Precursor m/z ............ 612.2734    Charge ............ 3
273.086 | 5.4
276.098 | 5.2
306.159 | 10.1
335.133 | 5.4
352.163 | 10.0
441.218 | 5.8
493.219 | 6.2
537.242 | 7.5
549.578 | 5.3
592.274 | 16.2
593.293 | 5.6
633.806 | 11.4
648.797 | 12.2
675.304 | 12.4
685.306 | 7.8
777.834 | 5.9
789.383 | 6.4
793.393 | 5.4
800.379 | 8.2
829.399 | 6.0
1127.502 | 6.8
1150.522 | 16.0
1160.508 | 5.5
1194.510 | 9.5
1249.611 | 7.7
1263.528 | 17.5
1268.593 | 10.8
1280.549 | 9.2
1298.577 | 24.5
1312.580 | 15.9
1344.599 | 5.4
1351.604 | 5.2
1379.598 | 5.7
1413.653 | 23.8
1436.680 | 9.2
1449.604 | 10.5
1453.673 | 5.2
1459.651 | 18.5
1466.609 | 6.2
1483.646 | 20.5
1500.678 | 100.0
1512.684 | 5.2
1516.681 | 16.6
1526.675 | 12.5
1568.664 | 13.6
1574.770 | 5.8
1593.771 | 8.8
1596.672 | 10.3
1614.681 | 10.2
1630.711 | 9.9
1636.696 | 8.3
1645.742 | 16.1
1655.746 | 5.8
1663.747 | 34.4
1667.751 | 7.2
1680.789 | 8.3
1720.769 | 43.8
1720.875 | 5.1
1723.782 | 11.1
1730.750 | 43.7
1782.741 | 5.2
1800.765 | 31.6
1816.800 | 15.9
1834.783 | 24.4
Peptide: NGYSM(ox)NHQVIHWFW
Estimated probability: 0.99
PTMs: oxidation on M5
Elemental formula: C86H111N23O21S
Intensity explained: 38%
Bond coverage: 8 of 13
Cleavage: one end was not made by the enzyme
Order taken from the database: N6-I10, H11-W12
Interpreted peaks: 335.133 b3, 352.163 y2, 633.806 y9^2+, 675.304 y4, 1160.508 b10, 1280.549 b11-NH3, 1413.653 y10, 1436.680 y11-CH4SO, 1466.609 b12-NH3, 1483.646 b12, 1500.678 y11, 1630.711 b13, 1645.742 y12-H2O, 1663.747 y12, 1720.769 y13

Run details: Sample source (organism): Mus musculus. The sample: treatment: proximity-dependent biotinylation of Lima1 interactors; extract: anti-biotin antibody enrichment of biotinylated peptides. The protease used was trypsin. Measured on timsTOF Pro. The peak lists were processed by MaxQuant, which moves fragments of known charge to their 1+ m/z.